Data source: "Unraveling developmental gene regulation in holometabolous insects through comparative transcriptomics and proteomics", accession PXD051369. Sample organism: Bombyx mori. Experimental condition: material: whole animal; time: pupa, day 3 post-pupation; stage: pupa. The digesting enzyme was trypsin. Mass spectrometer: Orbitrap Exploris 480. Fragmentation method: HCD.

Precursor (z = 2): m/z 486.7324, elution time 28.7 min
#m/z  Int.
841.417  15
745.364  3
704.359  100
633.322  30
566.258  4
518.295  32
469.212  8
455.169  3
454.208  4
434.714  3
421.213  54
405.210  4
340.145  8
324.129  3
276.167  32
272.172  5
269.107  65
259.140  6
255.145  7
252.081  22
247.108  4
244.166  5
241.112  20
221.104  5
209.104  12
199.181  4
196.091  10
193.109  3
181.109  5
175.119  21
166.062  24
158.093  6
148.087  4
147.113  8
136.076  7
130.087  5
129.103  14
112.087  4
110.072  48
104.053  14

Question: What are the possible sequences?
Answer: MHADIETR - 99%

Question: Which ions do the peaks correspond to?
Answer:
104.053,M immonium
110.072,H immonium
112.087,R-NH3 immonium
158.093,y1-NH3
175.119,y1
181.109,internal HA-CO
209.104,internal HA
241.112,a2
259.140,y2-NH3
269.107,b2
276.167,y2
324.129,internal HAD
340.145,b3
405.210,y3
421.213,y7 2+
455.169,b4
518.295,y4
633.322,y5
704.359,y6
841.417,y7